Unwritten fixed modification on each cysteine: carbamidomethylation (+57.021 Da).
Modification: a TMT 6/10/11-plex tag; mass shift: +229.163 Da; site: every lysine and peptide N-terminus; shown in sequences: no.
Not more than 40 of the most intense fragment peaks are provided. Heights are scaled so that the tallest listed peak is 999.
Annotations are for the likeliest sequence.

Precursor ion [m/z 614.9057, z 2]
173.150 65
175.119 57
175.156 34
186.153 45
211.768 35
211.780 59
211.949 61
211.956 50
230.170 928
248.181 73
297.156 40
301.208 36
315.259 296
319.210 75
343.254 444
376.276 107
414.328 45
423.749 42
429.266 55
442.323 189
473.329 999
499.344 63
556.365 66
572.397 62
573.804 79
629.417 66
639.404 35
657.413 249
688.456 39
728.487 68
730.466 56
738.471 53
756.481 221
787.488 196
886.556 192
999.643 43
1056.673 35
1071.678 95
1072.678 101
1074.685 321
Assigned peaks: tag ion = 230.170; a1 = 315.259; b1 = 343.254; y1 = 376.276; a2 = 414.328; b2 = 442.323; y2 = 473.329; b3 = 499.344; b4 = 556.365; y3 = 572.397; a5 = 629.417; b5-H2O = 639.404; b5 = 657.413; a6 = 728.487; y5 = 730.466; b6-H2O = 738.471; b6 = 756.481; y6 = 787.488; y7 = 886.556
Candidate: IVGGTVPK (confident, 99%)
Formula: C51[13C]8H103N11[15N]2O14
Precursor error: +1.0 ppm
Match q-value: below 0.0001
Protein: Elongation factor G (fusA, Q31PV4)
Residues: 528-535
Neutral mass: 1227.797 Da
Residues whose order the peaks leave open: none

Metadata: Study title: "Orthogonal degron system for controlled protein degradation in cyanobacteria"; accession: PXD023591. Sample source (organism): Synechococcus elongatus PCC 7942 = FACHB-805. Conditions of this sample: strain: PCC 7942; method: TMT labelling, nanoLC-MS/MS Q Exactive HF-X, HCD DDA; mixed conditions: uninduced, 2 h induced, 4 h induced degron system (3 replicates each). The peptides result from digestion with trypsin.